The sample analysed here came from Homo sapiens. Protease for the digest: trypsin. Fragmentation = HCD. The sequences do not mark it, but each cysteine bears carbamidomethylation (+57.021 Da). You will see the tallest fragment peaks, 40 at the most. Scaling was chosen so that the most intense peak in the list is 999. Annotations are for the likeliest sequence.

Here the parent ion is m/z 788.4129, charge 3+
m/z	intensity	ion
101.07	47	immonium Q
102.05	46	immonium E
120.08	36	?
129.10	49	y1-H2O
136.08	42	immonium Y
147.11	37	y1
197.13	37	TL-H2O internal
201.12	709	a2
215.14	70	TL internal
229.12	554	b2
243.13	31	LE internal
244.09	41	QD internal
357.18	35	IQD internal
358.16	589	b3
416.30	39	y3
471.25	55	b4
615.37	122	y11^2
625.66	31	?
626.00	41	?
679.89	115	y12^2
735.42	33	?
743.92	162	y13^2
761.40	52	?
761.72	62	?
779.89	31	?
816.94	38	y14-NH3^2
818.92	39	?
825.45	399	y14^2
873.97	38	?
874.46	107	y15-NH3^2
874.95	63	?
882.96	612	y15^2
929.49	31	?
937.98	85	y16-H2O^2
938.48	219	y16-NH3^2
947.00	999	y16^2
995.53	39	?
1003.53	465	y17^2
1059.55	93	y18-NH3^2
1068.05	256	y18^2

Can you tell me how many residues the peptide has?
The peptide is 20 residues long.

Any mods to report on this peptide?
Modifications to report: none.

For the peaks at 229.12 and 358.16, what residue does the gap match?
The distance between the peaks is 129.04, which fits the residue mass of glutamate (E), 129.04.

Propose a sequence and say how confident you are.
#1 DLEIQDYQESGATLIRDRLK	99%